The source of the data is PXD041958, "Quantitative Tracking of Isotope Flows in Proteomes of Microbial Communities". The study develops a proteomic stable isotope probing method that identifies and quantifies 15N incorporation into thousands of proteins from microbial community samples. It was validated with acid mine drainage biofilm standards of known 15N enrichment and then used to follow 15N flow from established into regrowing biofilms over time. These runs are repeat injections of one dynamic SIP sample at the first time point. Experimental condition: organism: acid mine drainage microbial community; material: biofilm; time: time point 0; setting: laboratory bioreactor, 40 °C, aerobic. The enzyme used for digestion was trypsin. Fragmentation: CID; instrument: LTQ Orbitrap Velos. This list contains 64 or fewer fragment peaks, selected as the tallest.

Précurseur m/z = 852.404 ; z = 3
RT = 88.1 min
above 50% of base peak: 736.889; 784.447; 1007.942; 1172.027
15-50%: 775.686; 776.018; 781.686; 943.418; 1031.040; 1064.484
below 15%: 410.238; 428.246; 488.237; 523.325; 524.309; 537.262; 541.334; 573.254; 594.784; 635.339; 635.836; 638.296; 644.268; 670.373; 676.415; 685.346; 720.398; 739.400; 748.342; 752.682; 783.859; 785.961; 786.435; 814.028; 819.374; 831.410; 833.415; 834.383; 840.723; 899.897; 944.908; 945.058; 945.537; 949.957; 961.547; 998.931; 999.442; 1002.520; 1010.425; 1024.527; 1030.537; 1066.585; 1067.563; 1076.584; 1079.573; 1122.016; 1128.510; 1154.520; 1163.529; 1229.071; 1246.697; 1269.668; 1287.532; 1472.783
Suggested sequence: VLSQIESMTAGYSDMKEYFVEK
Certainty: 99%
Also possible: nothing close
Calculated mass: 2554.1971 Da
Bond coverage: 13 of 21
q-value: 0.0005
Neutral mass: 2554.190 Da
Order not shown by the fragments: V1-L2, G11-Y12, M15-E17, Y18-K22
Ion assignments:
ion	m/z
y20^2	1172.03
y17^2	1007.94
y18^2	1064.48
y20^3	781.69
y16^2	943.42
y19^2	1128.51
y14^2	834.38
b5	541.33
y12^2	748.34
y15^2	899.90
y20-NH3^2	1163.53
b7-H2O	739.40
y13^2	783.86
y9^2	594.78
b5-H2O	523.33
y10^2	638.30
y8^2	537.26
y5	685.35
y17-H2O^2	998.93
b4	428.25
b5-NH3	524.31
b4-H2O	410.24
b6	670.37